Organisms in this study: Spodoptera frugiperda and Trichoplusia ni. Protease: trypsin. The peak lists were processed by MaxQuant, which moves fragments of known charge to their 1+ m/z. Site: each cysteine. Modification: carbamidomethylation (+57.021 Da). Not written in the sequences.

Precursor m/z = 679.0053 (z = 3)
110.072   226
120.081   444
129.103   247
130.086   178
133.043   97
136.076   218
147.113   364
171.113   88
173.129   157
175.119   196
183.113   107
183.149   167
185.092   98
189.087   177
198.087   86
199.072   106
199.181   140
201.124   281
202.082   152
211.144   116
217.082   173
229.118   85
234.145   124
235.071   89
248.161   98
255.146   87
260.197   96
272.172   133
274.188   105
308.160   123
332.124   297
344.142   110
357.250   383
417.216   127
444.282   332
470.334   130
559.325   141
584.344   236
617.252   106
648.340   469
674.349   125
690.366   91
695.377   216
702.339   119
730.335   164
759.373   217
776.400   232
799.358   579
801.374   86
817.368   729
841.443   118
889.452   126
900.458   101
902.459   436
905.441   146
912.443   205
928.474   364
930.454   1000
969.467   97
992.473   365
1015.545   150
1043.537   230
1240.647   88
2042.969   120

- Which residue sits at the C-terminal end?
  Residue: lysine (K).

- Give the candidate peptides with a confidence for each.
  1. DDRETLSLLSEQGM[+15.9949]SPLK, 0.99

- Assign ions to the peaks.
  147.11 = y1 | 260.20 = y2 | 357.25 = y3 | 444.28 = y4 | 648.34 = y6 | 776.40 = y7 | 905.44 = y8 | 992.47 = y9 | 617.25 = b5 | 730.34 = b6 | 817.37 = b7 | 930.45 = b8 | 1043.54 = b9 | 129.10 = y1-H2O | 130.09 = y1-NH3 | 584.34 = y6-CH4SO | 759.37 = y7-NH3 | 841.44 = y8-CH4SO | 928.47 = y9-CH4SO | 799.36 = b7-H2O | 912.44 = b8-H2O | 702.34 = a6 | 902.46 = a8 | 1015.55 = a9 | 173.13 = int. LS-CO | 183.11 = int. LS-H2O | 183.15 = int. PL-CO | 185.09 = int. SP | 189.09 = int. SE-CO | 199.07 = int. SE-H2O | 201.12 = int. LS | 211.14 = int. PL | 217.08 = int. SE

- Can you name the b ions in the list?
  b5, b6, b7, b8 and b9.